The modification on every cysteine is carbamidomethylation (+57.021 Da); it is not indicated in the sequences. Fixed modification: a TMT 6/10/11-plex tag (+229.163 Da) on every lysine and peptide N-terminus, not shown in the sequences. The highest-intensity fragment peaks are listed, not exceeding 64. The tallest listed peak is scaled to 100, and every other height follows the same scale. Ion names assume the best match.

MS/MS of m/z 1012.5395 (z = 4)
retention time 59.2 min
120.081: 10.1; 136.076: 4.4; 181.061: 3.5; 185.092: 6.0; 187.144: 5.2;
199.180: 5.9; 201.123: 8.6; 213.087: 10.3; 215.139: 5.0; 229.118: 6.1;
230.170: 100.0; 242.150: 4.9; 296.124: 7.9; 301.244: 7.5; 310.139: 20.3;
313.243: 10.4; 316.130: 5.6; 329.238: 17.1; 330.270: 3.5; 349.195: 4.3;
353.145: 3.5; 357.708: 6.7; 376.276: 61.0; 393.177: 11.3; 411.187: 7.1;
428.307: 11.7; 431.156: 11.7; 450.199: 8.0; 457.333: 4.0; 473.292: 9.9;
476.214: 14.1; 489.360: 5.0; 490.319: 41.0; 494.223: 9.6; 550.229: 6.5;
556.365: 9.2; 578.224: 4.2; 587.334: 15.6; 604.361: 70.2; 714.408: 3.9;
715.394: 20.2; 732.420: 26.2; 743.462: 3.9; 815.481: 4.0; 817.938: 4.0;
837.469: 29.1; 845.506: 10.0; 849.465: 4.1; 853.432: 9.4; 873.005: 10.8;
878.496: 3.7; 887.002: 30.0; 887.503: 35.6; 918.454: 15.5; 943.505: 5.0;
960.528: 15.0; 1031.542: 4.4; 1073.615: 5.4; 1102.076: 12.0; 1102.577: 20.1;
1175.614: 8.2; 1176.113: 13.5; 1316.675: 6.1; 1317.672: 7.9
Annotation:
120.08: immonium F
185.09: int. PD-CO
187.14: int. TL-CO
201.12: int. DL-CO
213.09: int. PD
215.14: int. TL
229.12: int. DL
230.17: tag ion
242.15: int. LQ
301.24: a1
310.14: int. PPD
316.13: int. PW[Dioxidation]
329.24: b1
376.28: y1
411.19: int. PPDT
428.31: b2
431.16: int. PW[Dioxidation]D
457.33: int. KV
473.29: y2-NH3
490.32: y2
556.37: b3
578.22: int. PW[Dioxidation]DF
587.33: y3-NH3
604.36: y3
714.41: y4-H2O
715.39: y4-NH3
732.42: y4
837.47: b11 2+
845.51: y5
849.47: y13 2+
878.50: b12-NH3 2+
887.00: b12 2+
887.50: b12 2+ isotope
918.45: b6
943.51: y6-NH3
960.53: y6
1031.54: b7
1073.62: y7
1102.08: b15 2+
1102.58: b15 2+ isotope
1175.61: b16 2+
1176.11: b16 2+ isotope
1316.68: b10
1317.67: b10 isotope
Putative peptide: VVQCSDLGLDKVPW[Dioxidation]DFPPDTTLLDLQNNK [85%]
Precursor mass error: +0.2 ppm | Intensity explained: 84% | Bonds covered: 17 of 28 | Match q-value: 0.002 | From protein: Decorin (Dcn, P28654) | Protein's organism: Mus musculus | Neutral mass: 4046.129 Da

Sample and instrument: Sample: Mus musculus. Sample details: strain: C57BL/6 background; material: tibialis anterior muscle; health: mixed: healthy and Duchenne muscular dystrophy models; time: 16 weeks of age; multiplexed genotypes: wild type, mdx, mdx52 (3 mice each); fraction: IEF fraction 15. The sample was digested using trypsin. The instrument was Q Exactive, and the fragmentation method was HCD.